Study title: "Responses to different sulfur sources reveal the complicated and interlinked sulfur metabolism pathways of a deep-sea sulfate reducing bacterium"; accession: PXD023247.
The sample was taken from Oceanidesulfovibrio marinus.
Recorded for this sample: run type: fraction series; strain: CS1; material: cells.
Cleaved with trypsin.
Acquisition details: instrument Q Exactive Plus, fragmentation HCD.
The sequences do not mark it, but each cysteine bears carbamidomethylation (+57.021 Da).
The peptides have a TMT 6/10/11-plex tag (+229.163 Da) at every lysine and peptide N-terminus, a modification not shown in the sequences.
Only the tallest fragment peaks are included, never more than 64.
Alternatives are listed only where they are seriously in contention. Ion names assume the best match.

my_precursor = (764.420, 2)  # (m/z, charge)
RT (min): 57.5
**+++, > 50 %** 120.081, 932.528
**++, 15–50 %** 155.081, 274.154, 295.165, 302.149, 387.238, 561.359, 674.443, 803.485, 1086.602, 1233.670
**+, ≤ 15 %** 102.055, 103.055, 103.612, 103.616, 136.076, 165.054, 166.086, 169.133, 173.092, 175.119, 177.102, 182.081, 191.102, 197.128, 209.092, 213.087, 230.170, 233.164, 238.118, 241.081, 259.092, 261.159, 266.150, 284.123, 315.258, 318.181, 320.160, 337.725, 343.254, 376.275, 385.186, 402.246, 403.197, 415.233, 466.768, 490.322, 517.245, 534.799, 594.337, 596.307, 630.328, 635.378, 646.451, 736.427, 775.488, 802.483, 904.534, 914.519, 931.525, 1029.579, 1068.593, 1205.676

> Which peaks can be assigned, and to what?
102.055 imm. E; 120.081 imm. F; 136.076 imm. Y; 155.081 PG internal; 182.081 y1; 230.170 cleaved tag; 233.164 FI-CO internal; 241.081 EE-H2O internal; 259.092 EE internal; 261.159 FI internal; 284.123 EPG internal; 295.165 y2; 302.149 PGF internal; 315.258 a1; 318.181 GFI internal; 343.254 b1; 415.233 PGFI internal; 490.322 b2; 561.359 b3; 596.307 y5; 646.451 a4; 674.443 b4; 775.488 a5; 803.485 b5; 904.534 a6; 914.519 b6-H2O; 932.528 b6; 1029.579 b7; 1068.593 b8-H2O; 1086.602 b8; 1205.676 a9; 1233.670 b9

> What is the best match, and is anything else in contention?
LFALEEPGFIY
Estimated probability: 99%
Close rivals: nothing close

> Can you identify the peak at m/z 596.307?
The ion y5 accounts for m/z 596.307: the last 5 residues (PGFIY), charge 1+.

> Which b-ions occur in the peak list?
b1, b2, b3, b4, b5, b6, b7, b8 and b9.

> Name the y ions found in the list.
y1, y2 and y5.

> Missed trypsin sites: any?
Missed sites: 0.